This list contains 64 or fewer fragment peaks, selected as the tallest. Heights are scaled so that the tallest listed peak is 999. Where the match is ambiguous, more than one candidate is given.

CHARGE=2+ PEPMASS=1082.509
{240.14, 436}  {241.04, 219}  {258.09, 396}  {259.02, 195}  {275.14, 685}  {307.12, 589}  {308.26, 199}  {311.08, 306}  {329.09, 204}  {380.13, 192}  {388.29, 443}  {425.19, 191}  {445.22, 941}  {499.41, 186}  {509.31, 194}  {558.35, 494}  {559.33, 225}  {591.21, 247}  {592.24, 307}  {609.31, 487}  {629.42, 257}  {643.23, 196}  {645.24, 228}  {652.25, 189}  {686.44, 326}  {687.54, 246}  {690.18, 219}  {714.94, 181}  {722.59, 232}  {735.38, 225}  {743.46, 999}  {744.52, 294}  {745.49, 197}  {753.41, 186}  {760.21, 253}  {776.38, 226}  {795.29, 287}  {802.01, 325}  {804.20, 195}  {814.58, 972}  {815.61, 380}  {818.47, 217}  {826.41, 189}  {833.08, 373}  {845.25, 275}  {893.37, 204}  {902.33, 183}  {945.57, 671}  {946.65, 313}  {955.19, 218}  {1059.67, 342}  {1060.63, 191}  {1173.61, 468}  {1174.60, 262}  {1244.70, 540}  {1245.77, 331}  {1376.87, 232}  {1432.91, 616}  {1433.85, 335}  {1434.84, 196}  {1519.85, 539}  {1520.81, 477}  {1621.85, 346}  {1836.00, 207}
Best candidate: EQAGGTTSGMANNMAGGALGLGAK
Conf.: 0.99
Other possibilities: n/a
Molecular formula: C86H146N28O33S2 | Matched intensity: 62% | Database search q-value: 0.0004 | Protein: Sporulation protein YtfJ (Ccel_2872, B8I866) | Taxon: Ruminiclostridium cellulolyticum | Observed mass: 2163.003 Da | Residues the ladder does not order: E1-Q2, G4-T7, G9-M10, G22-K24
Peak assignments: 240.14 [b2-H2O], 258.09 [b2], 275.14 [y3], 311.08 [b3-H2O], 329.09 [b3], 388.29 [y4], 425.19 [b5-H2O], 445.22 [y5], 558.35 [y6], 559.33 [y6 13C], 629.42 [y7], 645.24 [b7], 686.44 [y8], 743.46 [y9], 744.52 [y9 13C], 814.58 [y10], 815.61 [y10 13C], 902.33 [b10-H2O], 945.57 [y11], 946.65 [y11 13C], 1059.67 [y12], 1060.63 [y12 13C], 1173.61 [y13], 1174.60 [y13 13C], 1244.70 [y14], 1245.77 [y14 13C], 1432.91 [y16], 1433.85 [y16 13C], 1519.85 [y17], 1520.81 [y17 13C], 1836.00 [y21]

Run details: Recorded for this sample: organism: Ruminiclostridium cellulolyticum + Desulfovibrio vulgaris + Methanospirillum hungatei + Methanosaeta concilii; strain: H10 + Hildenborough + JF-1 + GP6; material: cells (quad-culture cell pellet); medium: modified VM medium with 10 g/L cellulose. Protease: trypsin. Fragmentation was carried out by HCD, with LTQ Orbitrap Elite as the instrument. Fragment masses are of low resolution, good to about 0.5 m/z.